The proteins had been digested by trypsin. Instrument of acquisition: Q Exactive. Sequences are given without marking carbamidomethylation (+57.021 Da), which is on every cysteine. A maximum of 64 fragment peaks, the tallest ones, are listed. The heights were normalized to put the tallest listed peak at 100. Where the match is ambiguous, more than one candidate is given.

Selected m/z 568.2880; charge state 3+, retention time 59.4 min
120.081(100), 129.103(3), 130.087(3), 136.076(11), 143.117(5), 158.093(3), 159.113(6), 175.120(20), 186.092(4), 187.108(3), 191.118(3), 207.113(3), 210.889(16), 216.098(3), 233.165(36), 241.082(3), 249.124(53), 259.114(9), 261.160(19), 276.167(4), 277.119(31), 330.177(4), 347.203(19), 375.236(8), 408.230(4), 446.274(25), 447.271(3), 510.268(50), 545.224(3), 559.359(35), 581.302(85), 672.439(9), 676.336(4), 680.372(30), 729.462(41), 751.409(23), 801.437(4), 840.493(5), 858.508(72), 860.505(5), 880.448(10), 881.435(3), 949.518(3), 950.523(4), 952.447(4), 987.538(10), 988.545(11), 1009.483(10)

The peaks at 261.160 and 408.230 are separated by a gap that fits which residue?
Between the peaks lies a gap of 147.070, matching phenylalanine (F), for which the residue mass is 147.068.

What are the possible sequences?
LFFASQEEAVAYATR - 0.99

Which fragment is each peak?
175.120 = y1+ +R, 276.167 = y2+ +T, 347.203 = y3+ +A, 510.268 = y4+ +Y, 581.302 = y5+ +A, 680.372 = y6+ +V, 751.409 = y7+ +A, 880.448 = y8+ +E, 1009.483 = y9+ +E, 261.160 = b2+ +LF, 408.230 = b3+ +F, 952.447 = b8+, 158.093 = y1-NH3+, 330.177 = y3-NH3+, 676.336 = b6-H2O+, 233.165 = a2+, 216.098 = internal-SQ, 120.081 = immonium F, 136.076 = immonium Y
Likely also present: FEEGLLASLR, charge 2, m/z 567.81; its peaks: 277.119 = b2+, 375.236 = y3+, 446.274 = y4+, 559.359 = y5+, 672.439 = y6+, 729.462 = y7+, 858.508 = y8+